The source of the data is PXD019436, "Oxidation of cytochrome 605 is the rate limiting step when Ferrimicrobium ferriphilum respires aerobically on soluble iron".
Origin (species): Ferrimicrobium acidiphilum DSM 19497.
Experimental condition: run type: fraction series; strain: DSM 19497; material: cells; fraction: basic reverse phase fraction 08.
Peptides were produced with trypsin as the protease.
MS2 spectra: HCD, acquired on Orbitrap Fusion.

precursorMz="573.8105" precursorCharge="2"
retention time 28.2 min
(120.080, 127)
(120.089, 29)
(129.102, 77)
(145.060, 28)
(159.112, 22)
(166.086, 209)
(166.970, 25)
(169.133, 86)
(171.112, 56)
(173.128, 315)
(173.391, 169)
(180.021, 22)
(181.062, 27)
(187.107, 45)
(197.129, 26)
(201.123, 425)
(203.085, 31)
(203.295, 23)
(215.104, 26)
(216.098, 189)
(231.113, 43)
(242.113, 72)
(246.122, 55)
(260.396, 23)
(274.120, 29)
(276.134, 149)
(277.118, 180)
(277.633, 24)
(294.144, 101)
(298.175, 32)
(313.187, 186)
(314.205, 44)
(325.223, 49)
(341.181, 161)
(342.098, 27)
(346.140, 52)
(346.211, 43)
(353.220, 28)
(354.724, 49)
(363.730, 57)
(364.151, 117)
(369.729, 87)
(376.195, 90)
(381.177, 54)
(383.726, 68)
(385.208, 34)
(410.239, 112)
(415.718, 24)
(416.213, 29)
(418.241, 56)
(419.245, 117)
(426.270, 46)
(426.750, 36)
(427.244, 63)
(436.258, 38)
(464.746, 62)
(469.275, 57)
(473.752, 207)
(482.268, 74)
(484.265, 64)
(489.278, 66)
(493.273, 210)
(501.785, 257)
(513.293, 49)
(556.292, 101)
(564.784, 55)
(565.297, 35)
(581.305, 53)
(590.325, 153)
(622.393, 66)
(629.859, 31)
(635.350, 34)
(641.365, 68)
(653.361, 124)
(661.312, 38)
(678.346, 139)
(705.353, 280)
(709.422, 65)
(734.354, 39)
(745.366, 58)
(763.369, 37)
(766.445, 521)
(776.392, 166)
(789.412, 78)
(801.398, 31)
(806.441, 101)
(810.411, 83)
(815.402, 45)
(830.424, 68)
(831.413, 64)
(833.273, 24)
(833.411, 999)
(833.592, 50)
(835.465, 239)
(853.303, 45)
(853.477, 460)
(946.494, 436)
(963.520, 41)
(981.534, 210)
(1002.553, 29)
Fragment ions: {"173.13": "a2", "201.12": "b2", "314.21": "b3", "353.22": "b4-H2O", "376.20": "y3", "416.21": "internal TLSN", "464.75": "y9-H2O++", "473.75": "y9++", "489.28": "y4", "565.30": "parent-NH3++", "590.33": "y5", "705.35": "y6", "776.39": "y7", "815.40": "y8-H2O", "833.41": "y8", "946.49": "y9"}
Candidate sequences:
1) SLLGADTLSNR - very strong, 99%
Mods: none | Error: +2.1 ppm | Bond coverage: 7 of 10 | Source protein: Lipid II isoglutaminyl synthase (glutamine-hydrolyzing) subunit MurT (murC1, A0A0D8FTW2) | Residues: 76-86 | Organism: Ferrimicrobium acidiphilum | Measured neutral mass: 1145.606 Da